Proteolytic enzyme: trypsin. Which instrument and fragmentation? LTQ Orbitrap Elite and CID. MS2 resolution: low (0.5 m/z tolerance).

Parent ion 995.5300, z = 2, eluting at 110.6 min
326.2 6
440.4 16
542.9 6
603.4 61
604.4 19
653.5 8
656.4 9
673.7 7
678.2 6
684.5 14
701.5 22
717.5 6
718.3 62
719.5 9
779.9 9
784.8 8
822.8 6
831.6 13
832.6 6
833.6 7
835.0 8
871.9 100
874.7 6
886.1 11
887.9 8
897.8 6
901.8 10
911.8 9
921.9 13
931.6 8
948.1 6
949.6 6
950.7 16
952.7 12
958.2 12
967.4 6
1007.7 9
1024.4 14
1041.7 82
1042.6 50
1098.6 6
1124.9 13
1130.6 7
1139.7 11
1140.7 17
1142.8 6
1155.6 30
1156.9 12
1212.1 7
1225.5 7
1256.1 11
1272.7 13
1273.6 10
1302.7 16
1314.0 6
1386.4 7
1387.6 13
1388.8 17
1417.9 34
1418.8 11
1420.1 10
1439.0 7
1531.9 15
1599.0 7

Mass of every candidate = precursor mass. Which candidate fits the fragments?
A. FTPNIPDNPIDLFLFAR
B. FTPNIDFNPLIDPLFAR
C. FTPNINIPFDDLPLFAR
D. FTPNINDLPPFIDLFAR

FTPNIDFNPLIDPLFAR, listed as B. A count of matched b and y ions gives 6 for A, 14 for B, 8 for C and 5 for D.

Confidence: 99%
Assignments:
603.4  y5
604.4  y5+i
718.3  y6
719.5  y6+i
831.6  y7
832.6  y7+i
871.9  y15^2
921.9  y16^2
949.6  b8
1041.7  y9
1042.6  y9+i
1155.6  y10
1272.7  b11
1273.6  b11+i
1302.7  y11
1387.6  b12
1417.9  y12
1418.8  y12+i